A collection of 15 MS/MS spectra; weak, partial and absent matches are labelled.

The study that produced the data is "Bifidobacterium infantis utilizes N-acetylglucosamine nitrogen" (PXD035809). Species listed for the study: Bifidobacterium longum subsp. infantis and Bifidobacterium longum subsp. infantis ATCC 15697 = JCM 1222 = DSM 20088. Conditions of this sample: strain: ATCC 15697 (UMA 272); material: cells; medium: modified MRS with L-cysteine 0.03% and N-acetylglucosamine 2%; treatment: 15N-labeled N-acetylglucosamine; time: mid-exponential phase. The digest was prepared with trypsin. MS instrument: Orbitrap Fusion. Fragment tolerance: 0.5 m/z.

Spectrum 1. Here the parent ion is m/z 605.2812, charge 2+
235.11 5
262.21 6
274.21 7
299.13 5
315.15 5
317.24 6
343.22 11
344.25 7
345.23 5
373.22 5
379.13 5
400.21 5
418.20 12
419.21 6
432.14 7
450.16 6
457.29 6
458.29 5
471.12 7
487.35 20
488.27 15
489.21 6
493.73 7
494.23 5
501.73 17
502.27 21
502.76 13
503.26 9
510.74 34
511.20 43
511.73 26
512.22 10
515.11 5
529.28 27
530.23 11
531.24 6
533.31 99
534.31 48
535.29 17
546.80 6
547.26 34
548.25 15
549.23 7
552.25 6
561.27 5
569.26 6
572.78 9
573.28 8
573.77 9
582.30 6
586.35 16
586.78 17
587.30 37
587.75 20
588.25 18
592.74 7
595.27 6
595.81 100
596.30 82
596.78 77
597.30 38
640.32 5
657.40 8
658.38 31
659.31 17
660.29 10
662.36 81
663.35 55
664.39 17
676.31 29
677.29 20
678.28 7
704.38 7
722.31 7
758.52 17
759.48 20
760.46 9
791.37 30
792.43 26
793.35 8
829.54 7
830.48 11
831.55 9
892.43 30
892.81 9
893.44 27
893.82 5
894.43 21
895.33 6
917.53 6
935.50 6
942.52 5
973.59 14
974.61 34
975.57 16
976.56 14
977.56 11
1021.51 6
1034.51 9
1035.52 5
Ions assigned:
533.31  y4
662.36  y5 +E
791.37  y6 +E
892.43  y7 +T
511.20  y8++ +Q
561.27  y9++ +T
317.24  b3 +STQ
418.20  b4 +T
547.26  b5 +E
676.31  b6 +E
1034.51  b9 +PNF
299.13  b3-H2O
400.21  b4-H2O
529.28  b5-H2O
595.81  p-H2O++
548.25  b5 M+1
1035.52  b9 M+1
Potential peptides:
1. STQTEEPNFR at M+1 (99%)
Protein: Leucine--tRNA ligase (leuS, Q8G4D8) | Species: Bifidobacterium longum

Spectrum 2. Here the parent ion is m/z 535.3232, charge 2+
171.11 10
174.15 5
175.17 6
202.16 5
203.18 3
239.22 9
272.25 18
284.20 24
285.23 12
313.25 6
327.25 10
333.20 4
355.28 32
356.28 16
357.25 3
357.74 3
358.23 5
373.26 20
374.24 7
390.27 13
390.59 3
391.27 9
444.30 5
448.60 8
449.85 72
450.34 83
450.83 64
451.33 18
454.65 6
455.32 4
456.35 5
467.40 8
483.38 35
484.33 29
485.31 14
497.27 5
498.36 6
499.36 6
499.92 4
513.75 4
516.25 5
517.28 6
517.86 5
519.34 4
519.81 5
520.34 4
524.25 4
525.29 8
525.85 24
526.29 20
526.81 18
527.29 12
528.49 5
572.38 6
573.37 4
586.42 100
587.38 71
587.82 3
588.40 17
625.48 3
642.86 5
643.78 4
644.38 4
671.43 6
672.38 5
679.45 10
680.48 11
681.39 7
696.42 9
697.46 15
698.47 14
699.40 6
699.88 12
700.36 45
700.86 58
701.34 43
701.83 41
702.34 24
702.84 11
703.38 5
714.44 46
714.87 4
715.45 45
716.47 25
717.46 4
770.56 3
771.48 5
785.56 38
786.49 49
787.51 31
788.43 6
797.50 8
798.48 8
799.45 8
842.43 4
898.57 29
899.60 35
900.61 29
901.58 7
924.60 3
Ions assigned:
333.20  y3 +SVK
390.27  y4 +G
586.42  y6 +PV
714.44  y7 +Q
785.56  y8 +A
898.57  y9 +L
449.85  y9++
171.11  b2 +AV
284.20  b3 +L
355.28  b4 +A
483.38  b5 +Q
679.45  b7 +PV
373.26  y4-NH3
696.42  y7-H2O
697.46  y7-NH3
327.25  a4
455.32  a5
525.85  p-H2O++
374.24  y4-NH3 M+1
Potential peptides:
1. AVLAQPVGSVK at M+1 (99%)
Protein: Phosphoenolpyruvate carboxylase (Blon_0059, B7GSL1) | Species: Bifidobacterium longum

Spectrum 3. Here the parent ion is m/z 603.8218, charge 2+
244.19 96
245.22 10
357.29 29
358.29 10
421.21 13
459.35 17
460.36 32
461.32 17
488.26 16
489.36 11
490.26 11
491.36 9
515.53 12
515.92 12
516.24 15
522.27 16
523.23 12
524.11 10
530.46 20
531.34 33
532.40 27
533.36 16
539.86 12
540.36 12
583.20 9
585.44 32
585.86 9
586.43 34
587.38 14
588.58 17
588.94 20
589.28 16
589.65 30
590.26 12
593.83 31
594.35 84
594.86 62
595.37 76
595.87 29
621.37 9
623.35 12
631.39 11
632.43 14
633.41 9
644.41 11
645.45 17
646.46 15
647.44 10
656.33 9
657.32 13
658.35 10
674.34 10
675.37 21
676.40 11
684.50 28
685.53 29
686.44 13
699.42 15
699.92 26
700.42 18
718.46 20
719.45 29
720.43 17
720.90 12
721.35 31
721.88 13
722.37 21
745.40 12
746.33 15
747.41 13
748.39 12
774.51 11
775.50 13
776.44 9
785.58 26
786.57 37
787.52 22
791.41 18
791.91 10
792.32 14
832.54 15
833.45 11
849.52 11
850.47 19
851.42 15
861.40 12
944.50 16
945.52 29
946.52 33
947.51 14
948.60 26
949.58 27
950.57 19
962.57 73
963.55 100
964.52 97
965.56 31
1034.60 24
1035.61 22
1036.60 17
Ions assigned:
244.19  y2 +PK
357.29  y3 +I
585.44  y5 +DL
684.50  y6 +V
785.58  y7 +T
948.60  y8 +Y
421.21  b4
522.27  b5 +T
621.37  b6 +V
849.52  b8 +DL
962.57  b9 +I
944.50  b9-H2O
594.35  p-H2O++
358.29  y3 M+1
Potential peptides:
1. GAEYTVDLIPK at M+1 (98%)
Protein: Nitrogen regulatory protein P-II (Blon_0224, B7GTD0) | Species: Bifidobacterium longum

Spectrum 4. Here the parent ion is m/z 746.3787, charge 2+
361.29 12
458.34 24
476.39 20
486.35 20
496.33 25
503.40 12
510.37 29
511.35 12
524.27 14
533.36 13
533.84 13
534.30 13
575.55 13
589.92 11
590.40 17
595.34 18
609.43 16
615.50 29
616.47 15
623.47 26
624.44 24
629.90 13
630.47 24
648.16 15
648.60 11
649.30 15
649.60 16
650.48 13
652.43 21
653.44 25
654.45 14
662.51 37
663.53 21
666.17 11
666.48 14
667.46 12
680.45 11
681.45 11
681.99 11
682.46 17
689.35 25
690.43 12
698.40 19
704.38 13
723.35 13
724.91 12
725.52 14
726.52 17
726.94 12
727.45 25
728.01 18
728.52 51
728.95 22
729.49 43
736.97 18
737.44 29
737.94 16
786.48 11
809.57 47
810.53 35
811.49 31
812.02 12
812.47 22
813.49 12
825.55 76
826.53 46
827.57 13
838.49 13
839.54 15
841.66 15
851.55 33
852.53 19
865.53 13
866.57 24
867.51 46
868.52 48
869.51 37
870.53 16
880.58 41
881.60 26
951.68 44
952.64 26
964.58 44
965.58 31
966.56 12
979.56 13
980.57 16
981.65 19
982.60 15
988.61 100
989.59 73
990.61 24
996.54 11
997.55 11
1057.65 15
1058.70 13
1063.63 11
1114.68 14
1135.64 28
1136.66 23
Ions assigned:
361.29  y3 +TIK
476.39  y4 +D
575.55  y5 +V
662.51  y6 +S
825.55  y7 +Y
988.61  y8 +Y
1135.64  y9 +F
503.40  b5
666.48  b6 +Y
486.35  b5-NH3
736.97  p-H2O++
663.53  y6 M+1
826.53  y7 M+1
989.59  y8 M+1
1136.66  y9 M+1
Potential peptides:
1. LGANFYYSVDTIK at M+1 (99%)
Protein: Elongation factor G (fusA, Q8G5B6) | Species: Bifidobacterium longum

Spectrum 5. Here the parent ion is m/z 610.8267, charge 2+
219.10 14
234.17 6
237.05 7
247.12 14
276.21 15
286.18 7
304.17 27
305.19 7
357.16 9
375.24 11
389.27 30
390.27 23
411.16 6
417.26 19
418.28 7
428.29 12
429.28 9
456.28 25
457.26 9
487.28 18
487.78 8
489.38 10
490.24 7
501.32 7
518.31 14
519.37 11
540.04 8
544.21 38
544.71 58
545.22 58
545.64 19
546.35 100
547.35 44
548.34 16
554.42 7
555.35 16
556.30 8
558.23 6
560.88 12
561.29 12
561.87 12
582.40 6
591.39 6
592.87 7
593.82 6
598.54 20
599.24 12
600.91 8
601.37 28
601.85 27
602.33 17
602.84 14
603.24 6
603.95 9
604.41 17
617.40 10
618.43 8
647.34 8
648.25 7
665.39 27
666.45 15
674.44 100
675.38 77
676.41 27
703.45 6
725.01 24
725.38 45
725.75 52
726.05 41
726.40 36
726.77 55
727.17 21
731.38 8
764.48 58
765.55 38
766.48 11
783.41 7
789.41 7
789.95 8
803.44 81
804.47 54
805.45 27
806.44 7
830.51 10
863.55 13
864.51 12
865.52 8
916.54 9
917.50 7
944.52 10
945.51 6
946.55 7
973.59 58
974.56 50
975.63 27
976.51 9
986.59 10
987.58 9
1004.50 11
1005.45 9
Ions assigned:
375.24  y3 +VTR
489.38  y4 +N
617.40  y6 +AG
674.44  y7 +G
803.44  y8 +E
916.54  y9 +L
973.59  y10 +G
487.28  y10++
560.88  y11++ +F
247.12  b2 +VF
304.17  b3 +G
417.26  b4 +L
731.38  b8
944.52  b10 +NV
286.18  b3-H2O
219.10  a2
389.27  a4
518.31  a5
703.45  a8
276.21  y2 or a3
546.35  y5 or b5
601.37  p-H2O++
418.28  b4 M+1
804.47  y8 M+1
917.50  y9 M+1
945.51  b10 M+1
Potential peptides:
1. VFGLEGAGNVTR at M+1 (95%)
Protein: Uridylate kinase (pyrH, B7GQS0) | Species: Bifidobacterium longum

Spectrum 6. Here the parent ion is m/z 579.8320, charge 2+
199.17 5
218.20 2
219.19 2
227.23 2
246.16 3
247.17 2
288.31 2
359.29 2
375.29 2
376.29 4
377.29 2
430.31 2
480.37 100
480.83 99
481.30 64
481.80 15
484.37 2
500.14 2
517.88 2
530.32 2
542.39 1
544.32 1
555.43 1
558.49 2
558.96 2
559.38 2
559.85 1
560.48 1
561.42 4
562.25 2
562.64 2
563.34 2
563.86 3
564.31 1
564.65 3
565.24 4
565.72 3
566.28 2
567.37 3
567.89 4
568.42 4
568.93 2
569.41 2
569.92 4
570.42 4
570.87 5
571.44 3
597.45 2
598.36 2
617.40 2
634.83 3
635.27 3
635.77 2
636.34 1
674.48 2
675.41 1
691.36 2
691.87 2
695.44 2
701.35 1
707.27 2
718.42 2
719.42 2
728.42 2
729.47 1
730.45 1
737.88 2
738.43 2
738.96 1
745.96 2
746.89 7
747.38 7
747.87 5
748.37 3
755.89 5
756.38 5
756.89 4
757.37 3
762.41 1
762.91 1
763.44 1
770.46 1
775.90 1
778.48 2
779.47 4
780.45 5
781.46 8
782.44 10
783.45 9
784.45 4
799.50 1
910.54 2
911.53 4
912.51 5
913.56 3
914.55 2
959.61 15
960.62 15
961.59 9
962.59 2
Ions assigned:
561.42  y5
959.61  y9
480.37  y9++
199.17  b2 +VV
484.37  b5 +PGM
597.45  b6 +L
781.46  b8-H2O
782.44  b8-NH3
Potential peptides:
1. VVPGMLMAALR at M+1 (95%)
Protein: Dihydroxy-acid dehydratase (ilvD, B7GUP9) | Species: Bifidobacterium longum

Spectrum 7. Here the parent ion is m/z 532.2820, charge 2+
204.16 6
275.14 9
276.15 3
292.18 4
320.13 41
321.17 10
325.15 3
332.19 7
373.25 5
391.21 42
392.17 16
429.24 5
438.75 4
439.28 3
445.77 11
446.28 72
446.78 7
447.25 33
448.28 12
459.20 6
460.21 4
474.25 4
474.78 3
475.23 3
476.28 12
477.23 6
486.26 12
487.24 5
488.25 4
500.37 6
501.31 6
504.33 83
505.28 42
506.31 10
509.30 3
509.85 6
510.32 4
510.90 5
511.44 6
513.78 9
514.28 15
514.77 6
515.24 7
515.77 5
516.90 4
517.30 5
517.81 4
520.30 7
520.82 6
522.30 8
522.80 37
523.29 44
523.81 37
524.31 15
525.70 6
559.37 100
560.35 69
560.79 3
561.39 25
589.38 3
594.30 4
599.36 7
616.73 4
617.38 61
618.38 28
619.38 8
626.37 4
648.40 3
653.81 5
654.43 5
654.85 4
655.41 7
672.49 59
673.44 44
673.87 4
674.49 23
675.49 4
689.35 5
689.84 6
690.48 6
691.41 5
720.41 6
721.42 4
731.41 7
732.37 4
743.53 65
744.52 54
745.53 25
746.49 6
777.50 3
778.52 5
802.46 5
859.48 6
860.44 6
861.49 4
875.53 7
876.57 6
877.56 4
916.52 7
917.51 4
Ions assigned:
204.16  y2 +GK
332.19  y3 +Q
446.28  y4 +N
559.37  y5 +I
672.49  y6 +L
743.53  y7 +A
445.77  y8++ +F
320.13  b3 +DGF
391.21  b4 +A
504.33  b5 +L
617.38  b6 +I
731.41  b7 +N
859.48  b8 +Q
916.52  b9 +G
429.24  y4-NH3
655.41  y6-NH3
373.25  b4-H2O
486.26  b5-H2O
599.36  b6-H2O
292.18  a3
476.28  a5
522.80  p-H2O++
618.38  b6 M+1
732.37  b7 M+1
917.51  b9 M+1
Potential peptides:
1. DGFALINQGK at M+1 (99%)
Protein: ATP-dependent zinc metalloprotease FtsH (ftsH, B7GP50) | Species: Bifidobacterium longum

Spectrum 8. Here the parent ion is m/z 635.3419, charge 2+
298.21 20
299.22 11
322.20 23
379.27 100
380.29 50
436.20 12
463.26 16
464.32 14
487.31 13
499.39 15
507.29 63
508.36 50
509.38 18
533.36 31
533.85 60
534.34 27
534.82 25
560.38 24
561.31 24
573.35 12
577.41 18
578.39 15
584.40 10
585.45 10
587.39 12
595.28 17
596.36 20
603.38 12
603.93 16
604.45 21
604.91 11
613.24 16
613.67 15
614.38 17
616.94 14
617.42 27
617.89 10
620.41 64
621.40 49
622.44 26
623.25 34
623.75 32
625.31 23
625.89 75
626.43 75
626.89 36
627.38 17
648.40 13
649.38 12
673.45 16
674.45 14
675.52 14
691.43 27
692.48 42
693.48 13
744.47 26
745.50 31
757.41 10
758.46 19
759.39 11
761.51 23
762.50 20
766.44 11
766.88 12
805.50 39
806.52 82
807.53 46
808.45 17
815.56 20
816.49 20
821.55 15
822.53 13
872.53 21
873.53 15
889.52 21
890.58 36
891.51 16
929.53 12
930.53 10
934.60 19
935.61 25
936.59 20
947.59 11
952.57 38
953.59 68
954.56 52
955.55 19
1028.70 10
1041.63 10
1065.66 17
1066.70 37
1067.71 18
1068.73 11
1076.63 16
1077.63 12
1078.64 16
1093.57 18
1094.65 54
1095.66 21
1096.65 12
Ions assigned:
322.20  y2 +FR
379.27  y3 +G
507.29  y4 +Q
620.41  y5 +I
691.43  y6 +A
806.52  y7 +N(+0.98)
953.59  y8 +F
1066.70  y9 +L
533.85  y9++
463.26  b4
890.58  b8
947.59  b9 +G
1094.65  b10 +F
603.38  y5-NH3
298.21  b3-H2O
560.38  b5-H2O
561.31  b5-NH3
744.47  b7-H2O
872.53  b8-H2O
929.53  b9-H2O
1076.63  b10-H2O
625.89  p-H2O++
807.53  y7 M+1
891.51  b8 M+1
954.56  y8 M+1
1067.71  y9 M+1
1095.66  b10 M+1
Potential peptides:
1. TTLFN(+0.98)AIQGFR at M+1 (85%)
Protein: ABC transporter related (Blon_0862, B7GQ82) | Species: Bifidobacterium longum

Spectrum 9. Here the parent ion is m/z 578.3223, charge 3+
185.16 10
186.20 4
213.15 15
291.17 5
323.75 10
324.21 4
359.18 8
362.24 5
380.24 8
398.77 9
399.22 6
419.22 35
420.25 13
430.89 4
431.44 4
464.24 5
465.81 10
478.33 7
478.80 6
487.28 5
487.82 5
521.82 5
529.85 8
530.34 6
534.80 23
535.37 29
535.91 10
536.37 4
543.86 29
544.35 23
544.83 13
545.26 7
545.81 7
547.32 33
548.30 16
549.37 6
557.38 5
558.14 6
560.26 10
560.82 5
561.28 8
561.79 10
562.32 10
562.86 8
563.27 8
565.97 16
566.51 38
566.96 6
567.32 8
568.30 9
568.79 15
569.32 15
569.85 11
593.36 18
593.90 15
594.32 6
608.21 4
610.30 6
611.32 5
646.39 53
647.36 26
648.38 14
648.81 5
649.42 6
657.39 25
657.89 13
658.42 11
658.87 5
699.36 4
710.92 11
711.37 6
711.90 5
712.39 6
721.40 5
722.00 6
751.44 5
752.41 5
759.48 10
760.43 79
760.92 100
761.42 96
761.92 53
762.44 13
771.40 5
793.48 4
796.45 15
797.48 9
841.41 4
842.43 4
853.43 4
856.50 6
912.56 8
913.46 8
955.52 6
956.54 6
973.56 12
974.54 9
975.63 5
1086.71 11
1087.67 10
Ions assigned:
291.17  y3 +GSK
362.24  y4 +A
419.22  y5 +G
547.32  y6 +Q
646.39  y7 +V
323.75  y7++
759.48  y8 +I
380.24  y8++
430.89  y9++ +T
710.92  y14++
760.43  y15++ +V
213.15  b2 +VI
399.22  b4 +VS
771.40  b7 +KDE
973.56  b9 +TT
487.28  b9++
1086.71  b10 +I
543.86  b10++
593.36  b11++ +V
657.39  b12++ +Q
721.40  b14++ +GA
793.48  b16++ +GS
534.80  b10-H2O++
185.16  a2
420.25  y5 M+1
548.30  y6 M+1
647.36  y7 M+1
974.54  b9 M+1
1087.67  b10 M+1
Potential peptides:
1. VIVSKDETTIVQGAGSK at M+1 (99%)
Protein: Chaperonin GroEL (groEL, B7GPR8) | Species: Bifidobacterium longum

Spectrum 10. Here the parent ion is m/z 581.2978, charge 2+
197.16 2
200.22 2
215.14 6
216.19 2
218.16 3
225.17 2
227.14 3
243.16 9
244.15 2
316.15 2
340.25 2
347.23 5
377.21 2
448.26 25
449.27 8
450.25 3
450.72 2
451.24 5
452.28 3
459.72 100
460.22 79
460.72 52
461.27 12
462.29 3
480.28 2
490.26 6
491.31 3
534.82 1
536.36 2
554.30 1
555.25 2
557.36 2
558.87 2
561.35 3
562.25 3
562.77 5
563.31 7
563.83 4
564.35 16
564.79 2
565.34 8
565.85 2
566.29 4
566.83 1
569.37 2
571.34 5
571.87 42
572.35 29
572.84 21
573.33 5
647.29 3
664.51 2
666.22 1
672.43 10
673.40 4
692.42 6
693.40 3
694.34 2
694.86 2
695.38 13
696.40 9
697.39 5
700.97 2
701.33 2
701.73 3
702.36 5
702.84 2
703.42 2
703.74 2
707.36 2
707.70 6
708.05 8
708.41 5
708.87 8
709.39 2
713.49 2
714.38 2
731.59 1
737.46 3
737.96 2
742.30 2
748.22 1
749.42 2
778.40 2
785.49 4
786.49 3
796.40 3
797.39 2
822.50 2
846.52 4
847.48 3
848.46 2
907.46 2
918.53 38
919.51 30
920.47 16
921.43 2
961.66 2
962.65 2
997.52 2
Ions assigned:
218.16  y2 +AK
347.23  y3 +E
448.26  y4 +T
692.42  y6 +LM
918.53  y8 +PE
459.72  y8++
243.16  b2 +EL
340.25  b3 +P
561.35  y5-H2O
451.24  b4-H2O
564.35  b5-H2O
695.38  b6-H2O
796.40  b7-H2O
215.14  a2
571.87  p-H2O++
449.27  y4 M+1
Potential peptides:
1. ELPELMTEAK at M+1 (99%)
Protein: ABC transporter related (Blon_0925, B7GQE5) | Species: Bifidobacterium longum

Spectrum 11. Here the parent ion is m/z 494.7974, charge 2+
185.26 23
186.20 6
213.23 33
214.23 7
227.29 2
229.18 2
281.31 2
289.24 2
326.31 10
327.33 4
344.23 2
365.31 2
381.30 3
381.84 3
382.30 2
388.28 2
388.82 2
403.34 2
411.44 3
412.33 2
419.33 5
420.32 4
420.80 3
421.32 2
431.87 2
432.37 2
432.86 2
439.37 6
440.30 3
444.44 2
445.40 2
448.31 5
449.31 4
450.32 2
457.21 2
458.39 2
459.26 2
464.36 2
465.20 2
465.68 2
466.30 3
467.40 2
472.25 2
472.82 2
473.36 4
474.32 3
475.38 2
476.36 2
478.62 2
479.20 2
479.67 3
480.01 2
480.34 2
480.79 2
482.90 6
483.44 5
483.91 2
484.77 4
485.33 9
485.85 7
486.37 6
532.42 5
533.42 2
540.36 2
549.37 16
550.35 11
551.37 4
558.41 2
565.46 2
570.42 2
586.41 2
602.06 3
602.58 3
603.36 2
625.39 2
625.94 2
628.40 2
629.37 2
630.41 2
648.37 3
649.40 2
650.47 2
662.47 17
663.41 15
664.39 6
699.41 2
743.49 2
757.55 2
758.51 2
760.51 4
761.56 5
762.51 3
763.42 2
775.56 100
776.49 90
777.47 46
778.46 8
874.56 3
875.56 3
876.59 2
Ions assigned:
448.31  y3 +WDK
549.37  y4 +T
662.47  y5 +L
775.56  y6 +L
874.56  y7 +V
213.23  b2 +IV
326.31  b3 +L
439.37  b4 +L
185.26  a2
411.44  a4
485.33  p-H2O++
440.30  b4 M+1
Potential peptides:
1. IVLLTWDK at M+1 (98%)
Protein: Polyphosphate kinase (ppk, B7GNN0) | Species: Bifidobacterium longum

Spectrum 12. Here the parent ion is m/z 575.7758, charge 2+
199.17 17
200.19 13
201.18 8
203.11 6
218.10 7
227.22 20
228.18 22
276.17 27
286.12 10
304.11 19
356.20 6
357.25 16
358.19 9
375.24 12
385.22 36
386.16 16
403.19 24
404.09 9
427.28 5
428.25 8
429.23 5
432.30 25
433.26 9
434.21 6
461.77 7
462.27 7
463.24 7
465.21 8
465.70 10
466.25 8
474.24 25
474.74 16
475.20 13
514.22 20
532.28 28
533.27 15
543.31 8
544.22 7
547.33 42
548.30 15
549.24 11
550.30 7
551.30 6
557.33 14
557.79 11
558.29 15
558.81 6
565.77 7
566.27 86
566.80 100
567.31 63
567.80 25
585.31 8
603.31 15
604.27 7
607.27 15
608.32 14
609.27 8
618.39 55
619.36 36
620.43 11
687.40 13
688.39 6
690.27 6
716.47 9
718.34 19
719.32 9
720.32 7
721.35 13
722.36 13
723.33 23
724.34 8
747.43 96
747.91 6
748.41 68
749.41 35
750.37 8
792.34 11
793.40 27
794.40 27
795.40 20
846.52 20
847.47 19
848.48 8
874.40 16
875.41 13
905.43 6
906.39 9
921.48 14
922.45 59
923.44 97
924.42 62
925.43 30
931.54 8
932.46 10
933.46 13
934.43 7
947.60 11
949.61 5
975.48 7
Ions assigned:
375.24  y3 +VTR
432.30  y4 +G
547.33  y5 +D
618.39  y6 +A
747.43  y7 +E
846.52  y8 +V
947.60  y9 +T
203.11  b2 +SD
304.11  b3 +T
403.19  b4 +V
532.28  b5 +E
603.31  b6 +A
718.34  b7 +D
874.40  b9 +GV
975.48  b10 +T
357.25  y3-H2O
286.12  b3-H2O
385.22  b4-H2O
514.22  b5-H2O
585.31  b6-H2O
276.17  y2 or a3
566.27  p-H2O++
404.09  b4 M+1
433.26  y4 M+1
548.30  y5 M+1
604.27  b6 M+1
719.32  b7 M+1
Potential peptides:
1. SDTVEADGVTR at M+1 (90%)
Protein: Peptidase S1 and S6, chymotrypsin/Hap (Blon_0102, B7GSQ3) | Species: Bifidobacterium longum

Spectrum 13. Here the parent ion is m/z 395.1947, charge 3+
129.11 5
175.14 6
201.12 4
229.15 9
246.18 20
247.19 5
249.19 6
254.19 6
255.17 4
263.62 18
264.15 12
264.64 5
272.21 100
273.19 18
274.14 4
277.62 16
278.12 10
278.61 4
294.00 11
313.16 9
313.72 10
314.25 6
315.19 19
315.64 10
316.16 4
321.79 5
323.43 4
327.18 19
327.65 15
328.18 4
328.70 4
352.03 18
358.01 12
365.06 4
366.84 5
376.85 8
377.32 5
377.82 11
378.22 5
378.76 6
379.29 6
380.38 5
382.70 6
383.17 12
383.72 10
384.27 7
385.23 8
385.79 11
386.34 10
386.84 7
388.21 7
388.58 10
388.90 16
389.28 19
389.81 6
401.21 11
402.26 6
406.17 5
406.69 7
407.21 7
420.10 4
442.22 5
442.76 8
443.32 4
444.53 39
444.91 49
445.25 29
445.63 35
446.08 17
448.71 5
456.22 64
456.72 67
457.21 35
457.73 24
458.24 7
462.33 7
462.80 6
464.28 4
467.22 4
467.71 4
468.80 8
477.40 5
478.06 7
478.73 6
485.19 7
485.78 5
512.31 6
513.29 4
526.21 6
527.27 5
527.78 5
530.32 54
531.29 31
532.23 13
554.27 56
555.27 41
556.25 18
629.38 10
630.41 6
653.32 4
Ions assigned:
175.14  y1 +R
272.21  y2 +P
401.21  y3 +E
530.32  y4 +E
629.38  y5 +V
315.19  y5++
383.72  y6++ +H
554.27  b4
277.62  b4++
653.32  b5 +V
327.18  b5++
456.22  b7++ +EE
Potential peptides:
1. MREHVEEPR at M+1 (99%)
Protein: Acyl-CoA synthetase (Blon_1054, B7GQR6) | Species: Bifidobacterium longum

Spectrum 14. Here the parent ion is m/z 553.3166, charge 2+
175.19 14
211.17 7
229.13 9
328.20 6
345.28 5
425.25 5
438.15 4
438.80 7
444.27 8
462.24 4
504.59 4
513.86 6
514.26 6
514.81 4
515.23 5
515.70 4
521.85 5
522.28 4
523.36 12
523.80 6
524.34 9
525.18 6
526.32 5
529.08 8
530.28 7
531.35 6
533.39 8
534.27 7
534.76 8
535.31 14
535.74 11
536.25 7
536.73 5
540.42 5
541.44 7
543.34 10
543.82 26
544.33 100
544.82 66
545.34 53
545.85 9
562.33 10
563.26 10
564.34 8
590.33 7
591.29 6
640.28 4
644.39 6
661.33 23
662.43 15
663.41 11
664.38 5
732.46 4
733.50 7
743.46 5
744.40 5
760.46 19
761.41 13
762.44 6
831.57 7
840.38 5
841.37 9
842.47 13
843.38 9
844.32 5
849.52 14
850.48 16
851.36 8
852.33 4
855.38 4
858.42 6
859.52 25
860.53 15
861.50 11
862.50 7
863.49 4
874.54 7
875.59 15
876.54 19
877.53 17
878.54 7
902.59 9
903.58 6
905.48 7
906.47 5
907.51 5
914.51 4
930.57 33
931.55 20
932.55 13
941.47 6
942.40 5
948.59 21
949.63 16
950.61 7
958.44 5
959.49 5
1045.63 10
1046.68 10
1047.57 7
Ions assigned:
175.19  y1 +R
345.28  y3 +VA
444.27  y4 +V
849.52  y7 +YNQ
948.59  y8 +V
533.39  b4
661.33  b5 +Q
760.46  b6 +V
859.52  b7 +V
930.57  b8 +A
229.13  y2-NH3
328.20  y3-NH3
644.39  b5-NH3
743.46  b6-NH3
842.47  b7-NH3
732.46  a6
902.59  a8
543.82  p-H2O++
761.41  b6 M+1
860.53  b7 M+1
949.63  y8 M+1
Potential peptides:
1. RVYNQVVAR at M+1 (99%)
Protein: Glutamate dehydrogenase (Blon_0011, B7GSG9) | Species: Bifidobacterium longum

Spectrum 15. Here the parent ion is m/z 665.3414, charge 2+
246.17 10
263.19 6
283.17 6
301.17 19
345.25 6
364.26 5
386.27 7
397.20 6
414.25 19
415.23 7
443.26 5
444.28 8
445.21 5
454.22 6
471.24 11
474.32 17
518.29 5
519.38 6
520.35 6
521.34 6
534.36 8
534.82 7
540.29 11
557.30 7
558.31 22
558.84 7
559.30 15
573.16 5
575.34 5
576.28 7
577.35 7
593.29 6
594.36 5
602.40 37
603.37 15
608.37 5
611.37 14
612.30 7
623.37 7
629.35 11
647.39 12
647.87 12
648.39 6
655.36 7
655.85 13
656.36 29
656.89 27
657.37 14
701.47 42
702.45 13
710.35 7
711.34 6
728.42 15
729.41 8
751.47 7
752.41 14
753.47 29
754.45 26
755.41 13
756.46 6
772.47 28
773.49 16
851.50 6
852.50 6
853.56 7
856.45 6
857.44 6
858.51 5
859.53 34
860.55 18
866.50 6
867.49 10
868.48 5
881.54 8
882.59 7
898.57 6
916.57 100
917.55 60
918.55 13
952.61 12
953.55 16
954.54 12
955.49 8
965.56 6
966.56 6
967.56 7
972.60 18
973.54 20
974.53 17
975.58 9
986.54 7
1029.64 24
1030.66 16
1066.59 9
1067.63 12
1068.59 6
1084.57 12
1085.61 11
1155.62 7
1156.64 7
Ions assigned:
246.17  y2 +AR
345.25  y3 +V
474.32  y4 +E
602.40  y5 +Q
701.47  y6 +V
772.47  y7 +A
859.53  y8 +S
916.57  y9 +G
1029.64  y10 +L
301.17  b3 +N(+0.98)GQ
414.25  b4 +L
471.24  b5 +G
558.31  b6 +S
629.35  b7 +A
728.42  b8 +V
856.45  b9 +Q
1084.57  b11 +EV
1155.62  b12 +A
898.57  y9-H2O
283.17  b3-H2O
397.20  b4-NH3
454.22  b5-NH3
540.29  b6-H2O
611.37  b7-H2O
710.35  b8-H2O
967.56  b10-H2O
1066.59  b11-H2O
1067.63  b11-NH3
386.27  a4
443.26  a5
656.36  p-H2O++
415.23  b4 M+1
603.37  y5 M+1
702.45  y6 M+1
729.41  b8 M+1
773.49  y7 M+1
860.55  y8 M+1
917.55  y9 M+1
1030.66  y10 M+1
1068.59  b11-NH3 M+1
Potential peptides:
1. N(+0.98)GQLGSAVQEVAR (45%)
2. N(+0.98)GQIGSAVQEVAR (45%)
3. NGQ(+0.98)LGSAVQEVAR (5%)